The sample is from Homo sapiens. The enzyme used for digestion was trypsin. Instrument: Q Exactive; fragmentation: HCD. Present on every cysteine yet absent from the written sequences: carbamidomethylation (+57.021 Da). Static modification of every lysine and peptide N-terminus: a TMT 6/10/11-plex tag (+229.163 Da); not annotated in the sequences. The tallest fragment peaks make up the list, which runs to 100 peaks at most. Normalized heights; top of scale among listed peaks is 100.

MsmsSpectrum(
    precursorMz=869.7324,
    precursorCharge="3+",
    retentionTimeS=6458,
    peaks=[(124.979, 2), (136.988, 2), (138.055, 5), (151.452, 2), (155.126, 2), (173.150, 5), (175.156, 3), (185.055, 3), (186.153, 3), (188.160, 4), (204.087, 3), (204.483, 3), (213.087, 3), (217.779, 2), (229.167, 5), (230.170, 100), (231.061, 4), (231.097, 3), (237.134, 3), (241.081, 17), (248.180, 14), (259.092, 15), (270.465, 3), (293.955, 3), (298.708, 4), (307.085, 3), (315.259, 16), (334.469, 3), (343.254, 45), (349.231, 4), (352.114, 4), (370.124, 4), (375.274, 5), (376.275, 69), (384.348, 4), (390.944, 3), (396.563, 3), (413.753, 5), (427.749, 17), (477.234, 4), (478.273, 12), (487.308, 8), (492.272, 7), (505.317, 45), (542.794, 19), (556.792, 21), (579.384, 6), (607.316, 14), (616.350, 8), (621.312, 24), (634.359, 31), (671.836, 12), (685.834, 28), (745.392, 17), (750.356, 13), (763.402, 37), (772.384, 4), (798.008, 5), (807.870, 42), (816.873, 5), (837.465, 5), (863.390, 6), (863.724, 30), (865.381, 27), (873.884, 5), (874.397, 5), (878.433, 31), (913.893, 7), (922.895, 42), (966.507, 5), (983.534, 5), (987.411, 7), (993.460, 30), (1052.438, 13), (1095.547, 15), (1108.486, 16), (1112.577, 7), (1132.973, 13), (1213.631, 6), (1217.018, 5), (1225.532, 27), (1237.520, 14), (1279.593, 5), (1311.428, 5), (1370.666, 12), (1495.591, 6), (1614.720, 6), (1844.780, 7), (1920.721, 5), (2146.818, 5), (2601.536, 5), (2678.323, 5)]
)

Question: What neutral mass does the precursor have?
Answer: 2606.175 Da; that is (m/z − 1.00728) times 3.

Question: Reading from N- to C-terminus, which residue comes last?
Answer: It is lysine (K).

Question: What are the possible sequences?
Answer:
1. LPREEEEEEEDDDEEEK [0.99]

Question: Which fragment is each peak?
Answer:
y1 +K	376.275
y2 +E	505.317
y3 +E	634.359
y4 +E	763.402
y5 +D	878.433
y6 +D	993.460
y7 +D	1108.486
y8 +E	1237.520
y16^2	1132.973
b1 +L	343.254
b3^2 +PR	298.708
b5^2 +EE	427.749
b6 +E	983.534
b6^2	492.272
b7 +E	1112.577
b7^2	556.792
b8^2 +E	621.312
b9 +E	1370.666
b9^2	685.834
b10^2 +E	750.356
b11 +D	1614.720
b11^2	807.870
b12^2 +D	865.381
b13 +D	1844.780
b13^2	922.895
b14^2 +E	987.411
y2-H2O	487.308
y3-H2O	616.350
y4-H2O	745.392
b3-NH3	579.384
b5-NH3	837.465
b6-NH3	966.507
b7-NH3	1095.547
b13-H2O^2	913.893
a1	315.259
precursor-H2O^3	863.724
internal DD	231.061
internal EE-CO	231.097
internal EE-H2O	241.081
internal EE	259.092
tag ion	230.170